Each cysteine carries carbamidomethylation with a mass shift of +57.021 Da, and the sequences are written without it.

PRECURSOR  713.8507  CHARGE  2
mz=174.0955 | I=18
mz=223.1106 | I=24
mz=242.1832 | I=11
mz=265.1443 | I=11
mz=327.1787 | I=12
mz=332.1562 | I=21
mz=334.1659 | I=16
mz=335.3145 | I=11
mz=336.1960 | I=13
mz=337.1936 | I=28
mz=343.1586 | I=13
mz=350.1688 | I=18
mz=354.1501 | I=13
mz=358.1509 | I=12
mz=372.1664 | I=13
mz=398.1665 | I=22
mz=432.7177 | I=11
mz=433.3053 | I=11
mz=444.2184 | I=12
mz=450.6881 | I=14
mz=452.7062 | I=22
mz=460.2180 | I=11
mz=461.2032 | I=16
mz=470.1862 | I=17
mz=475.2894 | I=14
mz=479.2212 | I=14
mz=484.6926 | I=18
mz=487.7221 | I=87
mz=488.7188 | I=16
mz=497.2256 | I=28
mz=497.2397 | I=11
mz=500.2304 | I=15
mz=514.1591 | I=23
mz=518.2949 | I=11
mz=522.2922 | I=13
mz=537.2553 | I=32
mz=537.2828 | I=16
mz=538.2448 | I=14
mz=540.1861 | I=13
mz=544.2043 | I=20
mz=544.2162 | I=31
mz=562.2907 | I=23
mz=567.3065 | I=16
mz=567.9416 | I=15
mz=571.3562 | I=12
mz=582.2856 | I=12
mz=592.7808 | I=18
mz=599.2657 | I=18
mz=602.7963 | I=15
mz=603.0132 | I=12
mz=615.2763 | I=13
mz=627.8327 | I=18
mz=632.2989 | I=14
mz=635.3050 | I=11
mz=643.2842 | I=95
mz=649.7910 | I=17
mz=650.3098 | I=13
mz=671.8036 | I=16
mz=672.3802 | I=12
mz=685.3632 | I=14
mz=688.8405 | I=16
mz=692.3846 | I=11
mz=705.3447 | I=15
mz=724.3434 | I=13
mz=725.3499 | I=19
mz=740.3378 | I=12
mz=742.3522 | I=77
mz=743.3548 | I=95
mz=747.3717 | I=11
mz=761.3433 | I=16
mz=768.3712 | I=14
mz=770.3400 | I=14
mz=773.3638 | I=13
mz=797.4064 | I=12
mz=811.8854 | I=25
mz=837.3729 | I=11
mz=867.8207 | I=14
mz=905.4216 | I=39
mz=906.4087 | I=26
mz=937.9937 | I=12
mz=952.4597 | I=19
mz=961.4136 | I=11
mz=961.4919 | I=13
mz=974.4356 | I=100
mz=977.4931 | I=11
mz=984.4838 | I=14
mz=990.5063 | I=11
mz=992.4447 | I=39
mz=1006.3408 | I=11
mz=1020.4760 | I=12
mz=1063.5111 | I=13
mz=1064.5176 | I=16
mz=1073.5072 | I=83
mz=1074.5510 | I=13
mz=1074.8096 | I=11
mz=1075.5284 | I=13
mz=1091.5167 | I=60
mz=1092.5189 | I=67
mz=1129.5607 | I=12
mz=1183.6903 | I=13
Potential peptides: {"HYAGDVVYSVIGF": "99%"}
Elemental formula: C68H95N15O19
Calculated mass: 1425.6929 Da
Matched intensity: 41%
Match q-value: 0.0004
Precursor neutral mass: 1425.687 Da
Peptide ends: one end was not made by the enzyme
Residues the ladder does not order: H1-A3, G4-D5, G12-F13
Explained peaks:
223.1106 y2
336.1960 y3
343.1586 AGDV internal
350.1688 VYS internal
354.1501 b3-H2O
372.1664 b3
487.7221 b9-H2O++
522.2922 y5
537.2553 b10-H2O++
544.2162 b5
602.7963 b11++
643.2842 b6
685.3632 y6
705.3447 p-NH3++
724.3434 b7-H2O
742.3522 b7
905.4216 b8
974.4356 b9-H2O
992.4447 b9
1073.5072 b10-H2O
1091.5167 b10
1092.5189 b10 13C

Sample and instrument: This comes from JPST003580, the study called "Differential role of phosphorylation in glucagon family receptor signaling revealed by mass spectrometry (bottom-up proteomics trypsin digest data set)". The sample under study is from Homo sapiens. Recorded for this sample: strain: FreeStyle 293-F; material: cells; treatment: glucagon (1-29); dose: 1 µM; time: 10 min. Digestion was done with trypsin.